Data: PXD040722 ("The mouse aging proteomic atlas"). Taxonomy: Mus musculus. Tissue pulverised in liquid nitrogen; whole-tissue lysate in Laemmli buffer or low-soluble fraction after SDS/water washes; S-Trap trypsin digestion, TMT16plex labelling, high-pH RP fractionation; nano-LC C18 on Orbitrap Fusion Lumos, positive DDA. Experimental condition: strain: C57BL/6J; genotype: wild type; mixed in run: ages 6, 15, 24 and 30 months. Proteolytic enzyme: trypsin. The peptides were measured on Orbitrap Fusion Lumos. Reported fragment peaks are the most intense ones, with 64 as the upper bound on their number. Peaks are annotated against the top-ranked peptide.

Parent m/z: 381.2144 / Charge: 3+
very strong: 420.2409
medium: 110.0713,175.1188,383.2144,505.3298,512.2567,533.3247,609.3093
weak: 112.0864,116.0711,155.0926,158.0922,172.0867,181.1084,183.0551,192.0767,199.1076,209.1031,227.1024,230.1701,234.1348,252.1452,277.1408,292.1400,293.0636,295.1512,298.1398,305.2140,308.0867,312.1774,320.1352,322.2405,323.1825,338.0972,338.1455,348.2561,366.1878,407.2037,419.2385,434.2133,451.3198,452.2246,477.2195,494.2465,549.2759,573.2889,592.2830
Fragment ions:
m/z 420.24: b1
m/z 175.12: y1
m/z 533.32: b2
m/z 512.26: y4
m/z 383.21: y3
m/z 609.31: y5
m/z 110.07: immonium H
m/z 505.33: a2
m/z 494.25: y4-H2O
m/z 312.18: y2
m/z 305.21: cleaved tag
m/z 209.10: int AH
m/z 295.15: y2-NH3
m/z 199.11: int PE-CO
m/z 227.10: int PE
m/z 366.19: y3-NH3
m/z 158.09: y1-NH3
m/z 338.15: int EAH
m/z 320.14: int EAH-H2O
m/z 181.11: int AH-CO
m/z 592.28: y5-NH3
m/z 112.09: immonium R-NH3
m/z 298.14: int PEA
Top candidate: [+304.2071]-DLPEAHR
Posterior probability: 99%
Modifications: a TMTpro tag on the N-terminus; Formula: C43[13C]7H81N13[15N]2O15; Monoisotopic mass: 1140.6212 Da; Precursor error: +0.1 ppm; Explained intensity: 86%; Backbone bonds with an ion: 6 of 6; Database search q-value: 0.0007; Precursor neutral mass: 1140.621 Da